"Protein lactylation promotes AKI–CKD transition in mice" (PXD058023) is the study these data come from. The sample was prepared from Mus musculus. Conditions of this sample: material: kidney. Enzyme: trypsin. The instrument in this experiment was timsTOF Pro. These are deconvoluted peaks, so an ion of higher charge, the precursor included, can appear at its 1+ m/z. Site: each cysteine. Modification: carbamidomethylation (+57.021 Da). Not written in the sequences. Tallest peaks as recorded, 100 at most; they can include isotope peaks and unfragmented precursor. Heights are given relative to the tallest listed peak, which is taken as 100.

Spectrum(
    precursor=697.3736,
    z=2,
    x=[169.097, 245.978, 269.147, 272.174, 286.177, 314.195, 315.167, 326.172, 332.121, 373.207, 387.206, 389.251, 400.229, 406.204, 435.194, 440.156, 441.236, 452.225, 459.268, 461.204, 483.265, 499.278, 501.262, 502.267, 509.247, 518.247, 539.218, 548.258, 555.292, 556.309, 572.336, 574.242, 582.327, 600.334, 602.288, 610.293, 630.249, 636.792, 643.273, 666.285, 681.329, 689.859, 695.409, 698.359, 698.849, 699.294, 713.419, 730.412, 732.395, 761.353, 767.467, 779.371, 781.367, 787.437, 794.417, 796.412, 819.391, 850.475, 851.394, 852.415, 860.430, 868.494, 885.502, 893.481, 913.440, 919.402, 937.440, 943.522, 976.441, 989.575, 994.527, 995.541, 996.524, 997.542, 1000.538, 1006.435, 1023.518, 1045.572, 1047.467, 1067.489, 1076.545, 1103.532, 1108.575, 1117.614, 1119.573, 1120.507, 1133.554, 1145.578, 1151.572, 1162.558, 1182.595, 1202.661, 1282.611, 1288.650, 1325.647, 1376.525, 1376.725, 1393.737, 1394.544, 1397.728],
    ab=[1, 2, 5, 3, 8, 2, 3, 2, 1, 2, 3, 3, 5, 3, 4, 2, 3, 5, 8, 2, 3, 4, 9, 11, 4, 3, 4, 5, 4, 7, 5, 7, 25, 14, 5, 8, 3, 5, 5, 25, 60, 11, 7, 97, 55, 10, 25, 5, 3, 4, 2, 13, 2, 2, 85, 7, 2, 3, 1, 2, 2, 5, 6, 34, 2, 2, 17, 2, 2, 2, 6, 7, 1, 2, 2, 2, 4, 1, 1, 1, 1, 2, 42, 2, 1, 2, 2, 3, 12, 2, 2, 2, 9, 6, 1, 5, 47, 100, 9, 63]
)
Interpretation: AK[hydroxyisobutyryl]NTVIATGGYGR - 80%
Neutral mass: 1392.733 Da
Annotated peaks: 1393.74: prec, 794.42: y8, 681.33: y7, 1108.58: y11, 893.48: y9, 582.33: b5-H2O, 713.42: b6, 600.33: b5, 501.26: b4, 610.29: y6, 286.18: b2, 695.41: b6-H2O, 994.53: y10, 885.50: b8, 269.15: b2-NH3, 572.34: a5, 452.23: y4, 509.25: y5, 435.19: y4-NH3, 1145.58: b11-NH3, 315.17: internal NTV